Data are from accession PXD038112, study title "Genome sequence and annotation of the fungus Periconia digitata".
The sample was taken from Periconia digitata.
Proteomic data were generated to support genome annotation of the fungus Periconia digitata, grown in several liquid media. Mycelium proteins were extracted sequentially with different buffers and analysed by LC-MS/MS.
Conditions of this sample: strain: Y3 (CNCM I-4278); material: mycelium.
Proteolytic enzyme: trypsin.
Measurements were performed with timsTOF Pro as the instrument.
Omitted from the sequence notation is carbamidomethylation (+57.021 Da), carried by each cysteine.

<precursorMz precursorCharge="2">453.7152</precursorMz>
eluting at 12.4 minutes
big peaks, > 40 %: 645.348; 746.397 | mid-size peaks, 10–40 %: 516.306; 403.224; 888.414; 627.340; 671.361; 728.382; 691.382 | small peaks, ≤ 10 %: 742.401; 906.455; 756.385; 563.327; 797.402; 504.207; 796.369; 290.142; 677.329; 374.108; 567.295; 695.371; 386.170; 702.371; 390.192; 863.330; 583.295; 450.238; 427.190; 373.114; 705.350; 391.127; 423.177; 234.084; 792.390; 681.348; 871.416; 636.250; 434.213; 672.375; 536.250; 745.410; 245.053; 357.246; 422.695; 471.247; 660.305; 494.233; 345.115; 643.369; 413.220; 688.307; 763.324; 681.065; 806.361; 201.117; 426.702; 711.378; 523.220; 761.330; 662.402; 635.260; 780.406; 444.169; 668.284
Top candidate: CTELIDR
Match confidence: fairly confident, 95%
Formula: C36H63N11O14S
Matched intensity: 57%
Order not shown by the fragments: D6-R7
Assigned peaks:
  290.142 y2+
  403.224 y3+
  516.306 y4+
  645.348 y5+
  746.397 y6+
  391.127 b3+
  504.207 b4+
  627.340 y5-H2O+
  728.382 y6-H2O+
  373.114 b3-H2O+
  234.084 a2+